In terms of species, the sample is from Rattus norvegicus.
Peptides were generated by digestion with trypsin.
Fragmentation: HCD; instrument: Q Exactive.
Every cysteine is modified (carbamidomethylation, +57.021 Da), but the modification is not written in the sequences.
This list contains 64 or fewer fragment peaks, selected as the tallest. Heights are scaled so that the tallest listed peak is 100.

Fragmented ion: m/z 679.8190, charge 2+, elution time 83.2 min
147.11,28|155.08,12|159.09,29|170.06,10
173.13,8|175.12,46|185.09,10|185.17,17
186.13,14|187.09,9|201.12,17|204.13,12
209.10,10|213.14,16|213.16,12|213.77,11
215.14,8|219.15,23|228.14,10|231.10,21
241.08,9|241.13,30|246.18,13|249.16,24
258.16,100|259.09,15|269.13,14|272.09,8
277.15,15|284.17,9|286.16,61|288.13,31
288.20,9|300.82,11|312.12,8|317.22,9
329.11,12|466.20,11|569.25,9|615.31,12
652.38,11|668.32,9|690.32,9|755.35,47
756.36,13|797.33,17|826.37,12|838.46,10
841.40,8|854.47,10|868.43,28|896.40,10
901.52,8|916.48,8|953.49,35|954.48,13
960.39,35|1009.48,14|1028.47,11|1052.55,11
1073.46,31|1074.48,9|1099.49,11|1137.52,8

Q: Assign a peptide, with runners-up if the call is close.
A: WVIYTTEM(+15.99)N(+0.98)GK
Probability: 98%

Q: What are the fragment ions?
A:
mz,ion
147.11,y1
159.09,W immonium
204.13,y2
258.16,a2
286.16,b2
466.20,y4
797.33,y7
896.40,y8-CH4SO
960.39,y8
1009.48,y9-CH4SO
1073.46,y9

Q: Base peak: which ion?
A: The m/z 258.16 peak is a2, meaning the first 2 residues (WV), charge 1+, minus CO.